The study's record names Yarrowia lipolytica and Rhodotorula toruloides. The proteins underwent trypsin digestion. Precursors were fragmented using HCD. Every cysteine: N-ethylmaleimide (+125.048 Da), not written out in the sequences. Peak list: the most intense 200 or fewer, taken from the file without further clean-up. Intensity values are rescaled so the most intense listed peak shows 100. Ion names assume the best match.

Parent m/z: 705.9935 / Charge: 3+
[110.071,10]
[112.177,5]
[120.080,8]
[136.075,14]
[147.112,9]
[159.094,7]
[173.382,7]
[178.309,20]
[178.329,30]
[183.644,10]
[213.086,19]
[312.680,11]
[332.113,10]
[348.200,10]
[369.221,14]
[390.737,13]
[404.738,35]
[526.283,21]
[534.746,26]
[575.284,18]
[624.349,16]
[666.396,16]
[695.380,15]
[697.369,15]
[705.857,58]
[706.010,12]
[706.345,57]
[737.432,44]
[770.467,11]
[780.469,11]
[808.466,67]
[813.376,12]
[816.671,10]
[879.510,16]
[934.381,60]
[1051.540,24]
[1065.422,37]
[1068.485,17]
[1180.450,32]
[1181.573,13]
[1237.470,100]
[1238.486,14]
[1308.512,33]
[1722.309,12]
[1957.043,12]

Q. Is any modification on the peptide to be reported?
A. Yes. Mods: deamidation on N2.

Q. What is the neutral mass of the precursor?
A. 2114.959 Da; that is (m/z − 1.00728) times 3.

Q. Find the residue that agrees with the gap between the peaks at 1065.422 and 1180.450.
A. Observed difference: 115.028. Matching residue: aspartate (D). Residue mass: 115.027.

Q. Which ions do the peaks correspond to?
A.
mz,ion
147.112,y1 +K
575.284,y4 +CTV
934.381,y6 +CM
1065.422,y7 +M
1180.450,y8 +D
1237.470,y9 +G
1308.512,y10 +A
666.396,b6
737.432,b7 +A
369.221,b7^2
808.466,b8 +A
404.738,b8^2
879.510,b9 +A
1051.540,b11 +GD
526.283,b11^2
780.469,a8

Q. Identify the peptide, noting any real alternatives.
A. {"LN[Deamidated]RLPAAAAGDMCMCTVK": 0.90}

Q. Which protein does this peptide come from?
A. 60S ribosomal protein l23 (FGENESH: predicted gene_9.274, A0A061AUT5, Rhodotorula toruloides), residues 50 to 67.